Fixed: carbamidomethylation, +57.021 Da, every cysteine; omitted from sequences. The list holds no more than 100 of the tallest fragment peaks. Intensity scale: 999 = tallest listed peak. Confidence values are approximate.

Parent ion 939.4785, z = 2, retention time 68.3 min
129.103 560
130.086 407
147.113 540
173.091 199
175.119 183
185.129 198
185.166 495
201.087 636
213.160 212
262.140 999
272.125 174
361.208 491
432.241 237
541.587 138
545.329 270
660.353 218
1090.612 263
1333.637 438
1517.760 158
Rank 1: AEATDGDKFVALDLAVDK
Probability: 99%
Also possible: none close
Mods: none
Precursor mass error: +0.3 ppm
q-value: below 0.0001
Measured neutral mass: 1876.942 Da
Order not shown by the fragments: A1-E2, T4-K8, F9-L12
Assigned peaks:
  129.103 y1-H2O+
  130.086 y1-NH3+
  147.113 y1+
  173.091 a2+
  185.129 int(AL)
  201.087 b2+
  262.140 y2+
  272.125 b3+
  361.208 y3+
  432.241 y4+
  545.329 y5+
  660.353 y6+
  1090.612 y10+
  1333.637 b13+
  1517.760 b15+

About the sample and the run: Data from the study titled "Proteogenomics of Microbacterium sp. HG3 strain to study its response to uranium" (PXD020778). Organism of origin: Microbacterium sp. Recorded for this sample: strain: HG3. Digestion protease: trypsin. Measurements were performed with Q Exactive HF as the instrument.